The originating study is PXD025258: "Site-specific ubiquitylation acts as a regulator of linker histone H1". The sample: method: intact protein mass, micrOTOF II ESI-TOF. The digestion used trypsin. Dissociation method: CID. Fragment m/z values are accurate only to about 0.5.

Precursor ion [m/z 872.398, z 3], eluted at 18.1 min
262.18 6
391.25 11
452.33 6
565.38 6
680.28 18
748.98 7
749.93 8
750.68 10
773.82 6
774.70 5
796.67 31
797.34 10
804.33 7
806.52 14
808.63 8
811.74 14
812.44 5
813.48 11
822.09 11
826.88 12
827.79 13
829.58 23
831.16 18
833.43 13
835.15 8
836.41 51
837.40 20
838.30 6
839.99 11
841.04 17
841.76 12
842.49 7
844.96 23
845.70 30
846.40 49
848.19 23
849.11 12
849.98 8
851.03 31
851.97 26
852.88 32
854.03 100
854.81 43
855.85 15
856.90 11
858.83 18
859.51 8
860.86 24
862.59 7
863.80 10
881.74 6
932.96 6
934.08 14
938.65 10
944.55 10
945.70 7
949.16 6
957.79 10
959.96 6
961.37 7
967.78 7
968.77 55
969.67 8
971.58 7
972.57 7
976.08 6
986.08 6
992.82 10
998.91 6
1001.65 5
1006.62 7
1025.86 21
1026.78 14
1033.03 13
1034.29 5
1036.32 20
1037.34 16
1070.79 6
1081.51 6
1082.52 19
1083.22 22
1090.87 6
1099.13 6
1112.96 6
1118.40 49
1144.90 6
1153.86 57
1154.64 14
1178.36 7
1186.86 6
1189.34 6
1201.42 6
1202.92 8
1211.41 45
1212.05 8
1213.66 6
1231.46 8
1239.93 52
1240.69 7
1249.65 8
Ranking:
1. HGDAALDAASDSVRPLTTNGC[Carbamidomethyl]DESR: 0.99
Mods: carbamidomethylation on C21
Monoisotopic mass: 2614.1678 Da
Intensity explained: 34%
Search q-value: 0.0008
Measured neutral mass: 2614.172 Da
Order not shown by the fragments: A9-S10, S12-R14, P15-D22, S24-R25
Fragment matches: 854.03 y15 2+, 1153.86 y22 2+, 968.77 y18 2+, 1239.93 y24 2+, 1118.40 y21 2+, 1211.41 y23 2+, 796.67 y14 2+, 1025.86 y19 2+, 1082.52 y20 2+, 680.28 b7, 826.88 y24 3+, 391.25 y3, 1249.65 y11, 1212.05 b24-H2O 2+, 804.33 b9-H2O, 565.38 b6, 1112.96 b22 2+, 452.33 b5, 932.96 y17 2+, 262.18 y2